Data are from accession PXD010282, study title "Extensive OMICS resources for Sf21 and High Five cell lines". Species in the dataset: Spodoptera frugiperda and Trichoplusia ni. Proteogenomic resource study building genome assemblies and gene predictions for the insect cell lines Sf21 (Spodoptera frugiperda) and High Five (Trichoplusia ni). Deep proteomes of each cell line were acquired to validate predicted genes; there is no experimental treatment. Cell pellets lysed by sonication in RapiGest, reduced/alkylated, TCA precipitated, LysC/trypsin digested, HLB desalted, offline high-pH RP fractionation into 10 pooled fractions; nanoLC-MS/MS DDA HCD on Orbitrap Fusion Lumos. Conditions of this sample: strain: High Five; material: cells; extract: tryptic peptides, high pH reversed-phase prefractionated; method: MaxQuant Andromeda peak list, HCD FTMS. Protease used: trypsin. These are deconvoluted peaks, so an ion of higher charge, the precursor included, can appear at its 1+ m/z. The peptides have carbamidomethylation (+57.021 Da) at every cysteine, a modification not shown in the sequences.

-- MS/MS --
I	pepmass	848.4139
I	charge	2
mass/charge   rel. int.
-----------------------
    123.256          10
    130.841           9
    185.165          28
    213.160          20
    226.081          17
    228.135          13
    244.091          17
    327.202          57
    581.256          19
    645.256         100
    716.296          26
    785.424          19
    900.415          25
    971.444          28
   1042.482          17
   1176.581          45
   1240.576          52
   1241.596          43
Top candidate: VINEPTAAALAYGM[Dioxidation]DK [highly likely, 85%]
Mods: dioxidation on M14
Theoretical neutral mass: 1694.8185 Da
Share of listed intensity explained: 73%
Backbone bonds with an ion: 8 of 15
Neutral mass: 1694.813 Da
Order not shown by the fragments: V1-I2, P5-T6, A9-L10, Y12-K16
Assigned peaks: [(185.17, "a2"), (213.16, "b2"), (226.08, "int NE-18"), (228.14, "int IN"), (244.09, "int NE"), (327.20, "b3"), (645.26, "y5"), (716.30, "y6"), (900.42, "y8"), (971.44, "y9"), (1042.48, "y10"), (1240.58, "y12")]